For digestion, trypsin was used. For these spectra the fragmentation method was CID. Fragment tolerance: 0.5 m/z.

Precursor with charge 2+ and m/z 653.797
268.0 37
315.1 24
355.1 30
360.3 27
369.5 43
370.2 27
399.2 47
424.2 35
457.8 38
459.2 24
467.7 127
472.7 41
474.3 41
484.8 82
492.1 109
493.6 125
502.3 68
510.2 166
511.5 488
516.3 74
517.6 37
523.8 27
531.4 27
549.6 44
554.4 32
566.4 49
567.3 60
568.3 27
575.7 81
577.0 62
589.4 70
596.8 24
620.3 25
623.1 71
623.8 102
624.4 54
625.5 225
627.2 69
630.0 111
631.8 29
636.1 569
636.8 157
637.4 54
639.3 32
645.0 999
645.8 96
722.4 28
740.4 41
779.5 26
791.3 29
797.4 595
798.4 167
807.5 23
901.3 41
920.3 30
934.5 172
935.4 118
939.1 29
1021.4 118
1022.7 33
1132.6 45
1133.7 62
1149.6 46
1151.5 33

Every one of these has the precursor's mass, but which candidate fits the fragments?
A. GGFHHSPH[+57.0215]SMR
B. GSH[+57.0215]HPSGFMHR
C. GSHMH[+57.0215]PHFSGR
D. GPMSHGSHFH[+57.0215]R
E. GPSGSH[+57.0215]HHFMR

D fits best. Totals of matched b and y ions: 8 for A, 4 for B, 3 for C, 16 for D and 4 for E.

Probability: 0.90
Marked peaks: b4-18 (355.1); y7^2 (467.7); b5-18 (492.1); b5 (510.2); y8^2 (511.5); y3 (516.3); b6 (567.3); b6 M+1 (568.3); y10^2 (625.5); p-18^2 (645.0); y5-18 (722.4); y5 (740.4); b8 (791.3); y6 (797.4); y6 M+1 (798.4); y7 (934.5); y7 M+1 (935.4); y8 (1021.4); b10 (1132.6)